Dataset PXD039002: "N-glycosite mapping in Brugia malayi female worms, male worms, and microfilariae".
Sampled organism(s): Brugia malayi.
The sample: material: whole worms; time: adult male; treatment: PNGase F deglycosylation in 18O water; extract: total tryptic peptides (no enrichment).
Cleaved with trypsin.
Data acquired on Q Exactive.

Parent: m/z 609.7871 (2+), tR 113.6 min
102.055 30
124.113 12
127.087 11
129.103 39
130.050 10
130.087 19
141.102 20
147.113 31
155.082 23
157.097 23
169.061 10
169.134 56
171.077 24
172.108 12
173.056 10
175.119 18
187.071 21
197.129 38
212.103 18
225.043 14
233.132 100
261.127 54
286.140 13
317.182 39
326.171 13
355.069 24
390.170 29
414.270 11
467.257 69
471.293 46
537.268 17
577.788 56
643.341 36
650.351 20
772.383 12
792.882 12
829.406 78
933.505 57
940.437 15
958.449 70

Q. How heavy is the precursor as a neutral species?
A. 1217.560 Da, calculated as (m/z − 1.00728) × 2.

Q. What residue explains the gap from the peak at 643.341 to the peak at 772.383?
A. A residue mass of 129.043, that of glutamate (E), matches the observed gap of 129.042.

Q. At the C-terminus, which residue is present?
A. K, that is, lysine.

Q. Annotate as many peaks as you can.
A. 147.113: y1, 414.270: y4, 471.293: y5, 643.341: y7, 772.383: y8, 829.406: y9, 958.449: y10, 261.127: b2, 390.170: b3, 129.103: y1-H2O, 130.087: y1-NH3, 940.437: y10-H2O, 197.129: b2-CH4SO, 326.171: b3-CH4SO, 233.132: a2, 577.788: prec-CH4SO(2+), 127.087: int GP-CO, 155.082: int GP, 169.061: int EG-H2O, 173.056: int GD, 187.071: int EG, 212.103: int GPG, 102.055: imm. E

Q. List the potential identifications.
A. M(ox)LEGEGDGPGLK (0.99)